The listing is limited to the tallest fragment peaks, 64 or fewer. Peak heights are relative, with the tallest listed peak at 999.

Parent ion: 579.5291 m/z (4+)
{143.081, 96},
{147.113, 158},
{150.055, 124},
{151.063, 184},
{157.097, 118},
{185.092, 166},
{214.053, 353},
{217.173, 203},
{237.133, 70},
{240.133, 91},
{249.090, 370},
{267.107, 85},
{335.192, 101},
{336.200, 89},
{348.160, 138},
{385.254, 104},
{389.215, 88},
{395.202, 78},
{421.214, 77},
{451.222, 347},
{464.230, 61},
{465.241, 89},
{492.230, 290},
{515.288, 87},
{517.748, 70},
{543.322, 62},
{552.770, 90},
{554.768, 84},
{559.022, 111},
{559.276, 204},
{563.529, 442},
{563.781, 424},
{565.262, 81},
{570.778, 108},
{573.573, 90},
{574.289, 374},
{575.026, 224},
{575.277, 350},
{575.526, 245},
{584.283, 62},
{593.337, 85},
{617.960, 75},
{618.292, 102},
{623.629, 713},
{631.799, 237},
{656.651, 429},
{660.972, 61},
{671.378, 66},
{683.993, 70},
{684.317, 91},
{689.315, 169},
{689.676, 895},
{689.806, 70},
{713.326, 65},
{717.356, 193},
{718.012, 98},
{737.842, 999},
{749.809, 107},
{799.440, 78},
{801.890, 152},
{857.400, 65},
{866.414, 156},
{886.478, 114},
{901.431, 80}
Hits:
1. TM[Oxidation]VVHEKPDDLGRGGNEESTK - secure
Modifications: oxidation on M2
Elemental formula: C94H155N29O37S
Precursor mass error: +0.6 ppm
Share of listed intensity explained: 67%
Cleavages seen: 13 of 20
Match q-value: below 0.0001
Measured neutral mass: 2314.087 Da
Order taken from the database: T1-M2, G12-E17, S19-T20
Fragment assignments:
| m/z | ion |
|---|---|
| 147.113 | y1 |
| 185.092 | b2-CH4SO |
| 237.133 | VH internal |
| 249.090 | b2 |
| 267.107 | HE internal |
| 335.192 | y3 |
| 348.160 | b3 |
| 395.202 | HEK internal |
| 421.214 | b7²⁺ |
| 464.230 | y4 |
| 492.230 | y14³⁺ |
| 517.748 | y10²⁺ |
| 563.529 | parent-CH4SO⁴⁺ |
| 563.781 | parent-CH4SO⁴⁺ iso1 |
| 574.289 | y11²⁺ |
| 575.026 | parent-H2O⁴⁺ |
| 575.277 | parent-NH3⁴⁺ |
| 575.526 | parent-NH3⁴⁺ iso1 |
| 584.283 | b5 |
| 617.960 | b17³⁺ |
| 618.292 | b17³⁺ iso1 |
| 623.629 | y17³⁺ |
| 631.799 | y12²⁺ |
| 656.651 | y18³⁺ |
| 660.972 | b18³⁺ |
| 689.315 | y13²⁺ |
| 689.676 | y19³⁺ |
| 713.326 | b6 |
| 737.842 | y14²⁺ |
| 801.890 | y15²⁺ |
| 857.400 | y16-H2O²⁺ |
| 866.414 | y16²⁺ |
Probable co-eluting peptide: AAESGAQSAPLR [z=2] - b2 143.081, y3 385.254, y5 543.322, y8 799.440, y9 886.478

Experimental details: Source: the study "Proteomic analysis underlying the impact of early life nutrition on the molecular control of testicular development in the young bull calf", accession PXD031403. Sample species: Bos taurus. The sample: material: testes parenchyma. Proteins were digested with trypsin. Instrument: Q Exactive; fragmentation: HCD.